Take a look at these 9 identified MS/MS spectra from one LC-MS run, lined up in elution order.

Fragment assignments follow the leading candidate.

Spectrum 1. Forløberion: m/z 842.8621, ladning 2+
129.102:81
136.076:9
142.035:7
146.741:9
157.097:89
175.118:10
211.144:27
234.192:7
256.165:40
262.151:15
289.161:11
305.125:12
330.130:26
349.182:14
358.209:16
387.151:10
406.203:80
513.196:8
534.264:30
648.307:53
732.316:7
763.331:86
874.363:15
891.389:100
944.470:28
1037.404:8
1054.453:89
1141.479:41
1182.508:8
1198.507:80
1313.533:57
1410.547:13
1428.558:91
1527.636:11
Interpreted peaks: y8+ at 891.389; y13+ at 1428.558; b2+ at 157.097; y9+ at 1054.453; y7+ at 763.331; a2+ at 129.102; y4+ at 406.203; y11+ at 1198.507; y12+ at 1313.533; y6+ at 648.307; y10+ at 1141.479; b3+ at 256.165; y5+ at 534.264; VDD internal at 330.130; y8-NH3+ at 874.363; y2+ at 262.151; y3+ at 349.182; y13-H2O+ at 1410.547; y14+ at 1527.636; y1+ at 175.118; VDDG internal at 387.151; Imm-Y at 136.076
Best candidate: GVVDDGSYQDNQGSSR as its M+1 isotope
Estimated probability: 99%
Monoisotopic mass: 1682.7132 Da
Protein match: Uncharacterized protein (PSYICH_LOCUS7431, A0A9P0GA88)

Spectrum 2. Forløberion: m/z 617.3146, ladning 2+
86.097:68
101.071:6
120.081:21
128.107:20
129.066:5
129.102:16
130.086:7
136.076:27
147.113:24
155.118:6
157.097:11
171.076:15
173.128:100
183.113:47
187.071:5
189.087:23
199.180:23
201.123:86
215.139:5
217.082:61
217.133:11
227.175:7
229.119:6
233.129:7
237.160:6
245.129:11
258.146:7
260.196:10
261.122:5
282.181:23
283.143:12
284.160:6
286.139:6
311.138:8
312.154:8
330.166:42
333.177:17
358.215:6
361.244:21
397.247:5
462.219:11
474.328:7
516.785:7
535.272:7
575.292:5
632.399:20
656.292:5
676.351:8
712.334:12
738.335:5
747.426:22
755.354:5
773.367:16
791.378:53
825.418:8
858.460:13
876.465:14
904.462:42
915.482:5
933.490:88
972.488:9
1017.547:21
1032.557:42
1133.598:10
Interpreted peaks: Imm-L/I at 86.097; b2+ at 217.082; y7+ at 791.378; b3+ at 330.166; y8+ at 904.462; y1+ at 147.113; a2+ at 189.087; y9+ at 1017.547; y3+ at 333.177; y7-H2O+ at 773.367; y1-H2O+ at 129.102; y4+ at 462.219; y6+ at 676.351; b3-H2O+ at 312.154; y1-NH3+ at 130.086; y2-H2O+ at 258.146
Best candidate: TDLLS(fo)TLEGEK
Estimated probability: 90%
Monoisotopic mass: 1232.6136 Da
Protein match: Myosin heavy chain, muscle (PSYICH_LOCUS1747, A0A9P0CBR1)

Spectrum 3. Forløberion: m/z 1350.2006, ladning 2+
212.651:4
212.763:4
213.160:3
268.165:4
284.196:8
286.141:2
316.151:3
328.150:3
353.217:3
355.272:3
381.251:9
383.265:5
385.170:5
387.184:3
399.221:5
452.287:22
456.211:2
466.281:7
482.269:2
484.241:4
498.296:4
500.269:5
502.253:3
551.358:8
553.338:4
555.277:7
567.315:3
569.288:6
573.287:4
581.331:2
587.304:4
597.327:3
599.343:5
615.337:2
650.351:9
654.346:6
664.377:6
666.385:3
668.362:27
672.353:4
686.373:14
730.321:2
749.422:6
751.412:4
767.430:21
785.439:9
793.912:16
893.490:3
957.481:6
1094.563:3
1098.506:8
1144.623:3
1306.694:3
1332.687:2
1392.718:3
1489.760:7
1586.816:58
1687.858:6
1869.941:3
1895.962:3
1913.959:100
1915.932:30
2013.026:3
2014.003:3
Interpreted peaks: y19+ at 1913.959; y16+ at 1586.816; b7-H2O+ at 668.362; b8-H2O+ at 767.430; y16++ at 793.912; b7+ at 686.373; b8+ at 785.439; b3+ at 284.196; y15+ at 1489.760; y4+ at 466.281; y17+ at 1687.858; y19++ at 957.481; y6+ at 664.377; b6+ at 599.343; LAVD internal at 399.221; b4+ at 383.265; y7+ at 751.412; b5+ at 498.296; b2+ at 213.160; y20+ at 2013.026; b13+ at 1306.694; PET internal at 328.150; y9+ at 893.490; y14+ at 1392.718; y19-H2O+ at 1895.962; y5+ at 567.315; b11-H2O+ at 1094.563; VDT internal at 316.151; a4+ at 355.272; b6-H2O+ at 581.331; AVD internal at 286.141
Best candidate: VLAVDTSVPETPPPATTEAASPTPPPR as its M+1 isotope
Estimated probability: 99%
Monoisotopic mass: 2697.3861 Da
Protein match: Glycogenin (PSYICH_LOCUS4187, A0A9P0CGW5)

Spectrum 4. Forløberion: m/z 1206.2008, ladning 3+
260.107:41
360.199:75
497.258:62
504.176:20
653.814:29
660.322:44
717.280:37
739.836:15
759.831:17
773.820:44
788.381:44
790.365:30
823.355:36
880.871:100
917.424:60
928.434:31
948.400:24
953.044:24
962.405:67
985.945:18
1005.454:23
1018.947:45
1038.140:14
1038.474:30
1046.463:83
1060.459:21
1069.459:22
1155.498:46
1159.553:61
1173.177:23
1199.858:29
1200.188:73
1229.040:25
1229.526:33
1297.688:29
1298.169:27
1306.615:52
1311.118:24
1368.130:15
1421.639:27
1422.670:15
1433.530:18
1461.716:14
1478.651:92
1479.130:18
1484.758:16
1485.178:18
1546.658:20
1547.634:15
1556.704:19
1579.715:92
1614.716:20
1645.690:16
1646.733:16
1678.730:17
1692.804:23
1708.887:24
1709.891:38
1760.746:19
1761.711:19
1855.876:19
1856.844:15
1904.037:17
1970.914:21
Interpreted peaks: b15++ at 880.871; y13+ at 1579.715; y12+ at 1478.651; y8+ at 1046.463; y3+ at 360.199; p-NH3+++ at 1200.188; b16++ at 962.405; y4+ at 497.258; y9+ at 1159.553; y7+ at 917.424; y10+ at 1306.615; b20++ at 1155.498; b17++ at 1018.947; y6+ at 788.381; y5+ at 660.322; b13++ at 773.820; b2+ at 260.107; b12++ at 717.280; b14++ at 823.355; y15++ at 928.434; y13++ at 790.365; p-H2O+++ at 1199.858; y10++ at 653.814; y11+ at 1421.639; b21++ at 1229.040; y14+ at 1692.804; b18++ at 1069.459; b18-H2O++ at 1060.459; y16+ at 1970.914; b4+ at 504.176; b13+ at 1546.658; y15+ at 1855.876; b15+ at 1760.746; y26++ at 1556.704; y16++ at 985.945; y28++ at 1678.730; b14+ at 1645.690; y12++ at 739.836
Best candidate: VC(cam)EDGSSFNHYHLVDYLTGDFLEEQYHGQR as its M+1 isotope
Estimated probability: 99%
Monoisotopic mass: 3614.5797 Da
Protein match: Ferritin (PSYICH_LOCUS2636, A0A9P0CF50)

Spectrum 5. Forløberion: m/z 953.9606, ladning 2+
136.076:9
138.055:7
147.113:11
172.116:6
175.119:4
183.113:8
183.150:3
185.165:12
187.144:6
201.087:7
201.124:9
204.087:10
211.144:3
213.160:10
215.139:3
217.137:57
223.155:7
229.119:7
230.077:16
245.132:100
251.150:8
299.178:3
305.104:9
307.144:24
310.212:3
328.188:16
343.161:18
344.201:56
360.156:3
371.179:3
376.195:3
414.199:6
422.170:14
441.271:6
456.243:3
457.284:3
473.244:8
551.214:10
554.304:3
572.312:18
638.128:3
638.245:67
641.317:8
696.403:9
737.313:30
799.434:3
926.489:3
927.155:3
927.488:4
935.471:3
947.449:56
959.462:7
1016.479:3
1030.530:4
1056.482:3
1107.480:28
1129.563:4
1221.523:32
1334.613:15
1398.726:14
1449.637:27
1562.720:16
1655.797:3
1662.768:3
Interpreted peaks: b2+ at 245.132; y5+ at 638.245; a2+ at 217.137; y8+ at 947.449; b3+ at 344.201; y10+ at 1221.523; y6+ at 737.313; y9+ at 1107.480; y12+ at 1449.637; y2+ at 307.144; b5+ at 572.312; DLN internal at 343.161; y13+ at 1562.720; VLD internal at 328.188; y11+ at 1334.613; y3+ at 422.170; LV-CO internal at 185.165; y1+ at 147.113; LV internal at 213.160; y4+ at 551.214; LD-CO internal at 201.124; PIVSED internal at 641.317; b8+ at 959.462; LD internal at 229.119; LVLD internal at 441.271; LDLN internal at 456.243; b4+ at 457.284; b5-H2O+ at 554.304; PIV internal at 310.212; b7+ at 799.434; PI internal at 211.144; PI-CO internal at 183.150
Best candidate: MLVLDLNC(cam)PIVSEDC(cam)K as its M+1 isotope
Estimated probability: 99%
Monoisotopic mass: 1904.9046 Da
Protein match: Innexin (PSYICH_LOCUS11364, A0A9P0CX72)

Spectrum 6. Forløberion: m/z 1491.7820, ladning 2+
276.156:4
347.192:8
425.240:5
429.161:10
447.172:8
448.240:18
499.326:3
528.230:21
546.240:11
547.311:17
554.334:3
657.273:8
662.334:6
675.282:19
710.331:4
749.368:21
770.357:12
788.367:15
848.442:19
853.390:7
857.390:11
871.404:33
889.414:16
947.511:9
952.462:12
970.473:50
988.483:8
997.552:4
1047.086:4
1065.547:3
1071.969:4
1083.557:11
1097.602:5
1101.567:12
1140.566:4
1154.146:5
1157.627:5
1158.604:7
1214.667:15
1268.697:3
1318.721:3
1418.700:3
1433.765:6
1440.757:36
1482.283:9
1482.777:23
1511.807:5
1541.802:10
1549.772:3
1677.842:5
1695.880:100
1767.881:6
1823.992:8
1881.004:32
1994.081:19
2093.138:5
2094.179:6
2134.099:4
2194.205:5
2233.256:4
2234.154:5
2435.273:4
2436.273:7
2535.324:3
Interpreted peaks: y17+ at 1695.880; b9-H2O+ at 970.473; y14+ at 1440.757; b8-H2O+ at 871.404; y19+ at 1881.004; p-NH3++ at 1482.777; b5-H2O+ at 528.230; y7+ at 749.368; y8+ at 848.442; y20+ at 1994.081; b6+ at 675.282; y4+ at 448.240; y5+ at 547.311; b8+ at 889.414; b7+ at 788.367; y12+ at 1214.667; b10+ at 1101.567; b7-H2O+ at 770.357; b5+ at 546.240; b10-H2O+ at 1083.557; b15+ at 1541.802; b4-H2O+ at 429.161; p-H2O++ at 1482.283; y9+ at 947.511; b9+ at 988.483; b6-H2O+ at 657.273; b4+ at 447.172; y18+ at 1823.992; y3+ at 347.192; b24+ isotope at 2436.273; b11+ at 1158.604; y6+ at 662.334; y28++ at 1433.765; b17+ at 1767.881; y15+ at 1511.807; y22+ at 2194.205; y23++ at 1154.146; y11+ at 1157.627; y21+ at 2093.138; y22++ at 1097.602; b11-H2O+ at 1140.566; b24+ at 2435.273; b21+ at 2134.099; y20++ at 997.552; y2+ at 276.156; y21++ at 1047.086; y26++ at 1318.721
Best candidate: DTETVELTVLGKPSAPEGPLVVSDVTAEK as its M+1 isotope
Estimated probability: 99%
Monoisotopic mass: 2980.5492 Da
Protein match: non-specific serine/threonine protein kinase (PSYICH_LOCUS4557, A0A9P0CR31)

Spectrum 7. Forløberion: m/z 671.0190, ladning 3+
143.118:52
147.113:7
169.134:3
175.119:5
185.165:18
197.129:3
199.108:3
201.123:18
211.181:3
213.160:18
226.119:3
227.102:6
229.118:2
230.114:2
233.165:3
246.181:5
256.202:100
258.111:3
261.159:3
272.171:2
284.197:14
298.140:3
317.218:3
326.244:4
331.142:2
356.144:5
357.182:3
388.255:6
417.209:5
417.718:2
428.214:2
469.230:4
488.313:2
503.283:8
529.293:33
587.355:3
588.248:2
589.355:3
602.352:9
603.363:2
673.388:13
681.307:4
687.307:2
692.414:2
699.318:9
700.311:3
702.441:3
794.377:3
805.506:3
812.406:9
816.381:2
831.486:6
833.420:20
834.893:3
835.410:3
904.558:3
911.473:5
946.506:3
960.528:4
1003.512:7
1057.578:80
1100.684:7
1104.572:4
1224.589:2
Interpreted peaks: y8+ at 833.420; a2+ at 185.165; b2+ at 213.160; y7+ at 673.388; y6+ at 602.352; y5+ at 503.283; y1+ at 147.113; y4+ at 388.255; y8++ at 417.209; y2+ at 246.181; b3+ at 326.244; y11+ at 1104.572; y9+ at 946.506; DAA internal at 258.111; y3+ at 317.218; GLC(cam) internal at 331.142
Best candidate: IVIFGSTGMTGLC(cam)AVDAAVK as its M+1 isotope
Estimated probability: 99%
Monoisotopic mass: 2009.0326 Da
Protein match: NAD(P)-binding domain-containing protein (PSYICH_LOCUS10499, A0A9P0D0A7)

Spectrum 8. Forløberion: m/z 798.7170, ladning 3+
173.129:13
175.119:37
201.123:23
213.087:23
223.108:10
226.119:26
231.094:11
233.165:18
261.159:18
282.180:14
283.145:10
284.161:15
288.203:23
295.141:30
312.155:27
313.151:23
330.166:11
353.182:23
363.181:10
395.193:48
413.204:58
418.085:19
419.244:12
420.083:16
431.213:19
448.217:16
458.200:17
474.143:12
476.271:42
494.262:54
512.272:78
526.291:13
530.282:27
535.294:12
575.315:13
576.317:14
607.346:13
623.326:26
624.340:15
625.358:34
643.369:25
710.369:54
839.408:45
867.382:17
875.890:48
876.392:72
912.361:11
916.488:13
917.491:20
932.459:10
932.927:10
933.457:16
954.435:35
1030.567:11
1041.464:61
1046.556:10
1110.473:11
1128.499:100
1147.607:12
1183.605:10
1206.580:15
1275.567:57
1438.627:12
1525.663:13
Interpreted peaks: y10+ at 1128.499; b5-H2O+ at 512.272; y16++ isotope at 876.392; y9+ at 1041.464; b4-H2O+ at 413.204; y11+ at 1275.567; y6+ at 710.369; y16++ at 875.890; y7+ at 839.408; y1+ at 175.119; y8+ at 954.435; b6-H2O+ at 625.358; b3-H2O+ at 312.155; b5+ at 530.282; PGA internal at 226.119; b6+ at 643.369; PGAS internal at 313.151; TV internal at 201.123; y2+ at 288.203; b2-H2O+ at 213.087; b4+ at 431.213; y16-NH3++ at 867.382; y13+ at 1525.663; TV-CO internal at 173.129; y3+ at 419.244; y12+ at 1438.627; b3+ at 330.166; b2+ at 231.094
Best candidate: ETVTVIPGASYFSSDESFGMIR as its M+1 isotope
Estimated probability: 99%
Monoisotopic mass: 2392.1257 Da
Protein match: Succinyl-CoA:3-ketoacid-coenzyme A transferase (PSYICH_LOCUS3813, A0A9P0G913)

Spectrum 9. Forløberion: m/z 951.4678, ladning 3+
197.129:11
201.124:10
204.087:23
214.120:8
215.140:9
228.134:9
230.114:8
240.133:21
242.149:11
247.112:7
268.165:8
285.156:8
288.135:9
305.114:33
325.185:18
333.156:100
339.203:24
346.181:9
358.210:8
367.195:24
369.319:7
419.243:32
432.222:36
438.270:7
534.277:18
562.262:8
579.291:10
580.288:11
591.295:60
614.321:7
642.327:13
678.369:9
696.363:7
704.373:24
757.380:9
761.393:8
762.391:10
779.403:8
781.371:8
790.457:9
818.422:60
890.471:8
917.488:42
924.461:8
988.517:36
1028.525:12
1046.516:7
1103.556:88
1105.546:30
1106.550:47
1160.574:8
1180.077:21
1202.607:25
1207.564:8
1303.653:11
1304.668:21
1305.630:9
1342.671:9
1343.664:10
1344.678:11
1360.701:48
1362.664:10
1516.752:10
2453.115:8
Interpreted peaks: b3+ at 333.156; y10+ at 1103.556; y5+ at 591.295; y7+ at 818.422; y13+ at 1360.701; y8+ at 917.488; y9+ at 988.517; b4+ at 432.222; y3+ at 419.243; y11+ at 1202.607; y6+ at 704.373; y4+ at 534.277; y13-NH3+ isotope at 1344.678; y12+ at 1303.653; y13-NH3+ at 1343.664; SI internal at 201.124; b7-NH3+ at 762.391; b5+ at 579.291; y15+ at 1516.752; y13-H2O+ at 1342.671; NL internal at 228.134; b7+ at 779.403; b7-H2O+ at 761.393; b5-NH3+ at 562.262; b8-H2O+ at 924.461; AVN internal at 285.156; VN internal at 214.120
Best candidate: ANFVFSIYDFEGVGTVDAVNLGDMLR as its M+3 isotope
Estimated probability: 99%
Monoisotopic mass: 2848.3742 Da
Protein match: Myosin light chain alkali (PSYICH_LOCUS12988, A0A9P0GK47)

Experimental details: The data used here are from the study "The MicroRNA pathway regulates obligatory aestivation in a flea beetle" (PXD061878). This sample is of Psylliodes chrysocephalus origin. The sample: material: whole body, adult females (pool of 4). Enzyme: trypsin. Recorded with HCD fragmentation (instrument: Q Exactive).